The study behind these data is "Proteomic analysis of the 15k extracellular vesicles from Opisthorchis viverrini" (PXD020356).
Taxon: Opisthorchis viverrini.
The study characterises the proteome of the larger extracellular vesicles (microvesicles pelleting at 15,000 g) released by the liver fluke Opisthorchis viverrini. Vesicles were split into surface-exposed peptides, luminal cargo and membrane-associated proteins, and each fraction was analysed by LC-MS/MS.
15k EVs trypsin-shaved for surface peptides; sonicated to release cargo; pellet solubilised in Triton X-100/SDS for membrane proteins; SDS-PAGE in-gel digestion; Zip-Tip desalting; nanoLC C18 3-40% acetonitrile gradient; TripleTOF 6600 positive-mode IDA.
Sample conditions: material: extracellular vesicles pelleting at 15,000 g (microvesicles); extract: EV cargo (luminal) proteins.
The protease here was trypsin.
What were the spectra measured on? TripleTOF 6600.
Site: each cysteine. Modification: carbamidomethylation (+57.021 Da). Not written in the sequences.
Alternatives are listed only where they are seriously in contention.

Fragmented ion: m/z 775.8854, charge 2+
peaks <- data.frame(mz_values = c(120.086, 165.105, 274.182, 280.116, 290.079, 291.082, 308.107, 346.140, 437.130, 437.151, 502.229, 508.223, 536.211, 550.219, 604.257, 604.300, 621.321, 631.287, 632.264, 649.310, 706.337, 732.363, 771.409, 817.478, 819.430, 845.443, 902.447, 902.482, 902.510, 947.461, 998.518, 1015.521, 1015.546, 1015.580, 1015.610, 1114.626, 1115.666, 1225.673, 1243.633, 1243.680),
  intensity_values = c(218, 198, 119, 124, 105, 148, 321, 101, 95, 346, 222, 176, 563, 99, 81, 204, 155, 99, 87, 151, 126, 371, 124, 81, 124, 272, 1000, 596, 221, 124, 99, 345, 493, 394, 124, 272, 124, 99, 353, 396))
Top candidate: FCEVLGLQESNVR (confidence 99%)
Mods: only the fixed ones | Monoisotopic mass: 1549.7559 Da | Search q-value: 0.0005 | Order not fixed by the main ion series: F1-C2, E9-R13
Peaks accounted for: 280.116 a2, 290.079 CE internal, 308.107 b2, 437.151 b3, 502.229 CEVL internal, 508.223 a4, 536.211 b4, 604.300 y5, 631.287 b5-H2O, 649.310 b5, 732.363 y6, 845.443 y7, 902.482 y8, 947.461 b8, 998.518 y9-NH3, 1015.546 y9, 1114.626 y10, 1225.673 y11-H2O, 1243.680 y11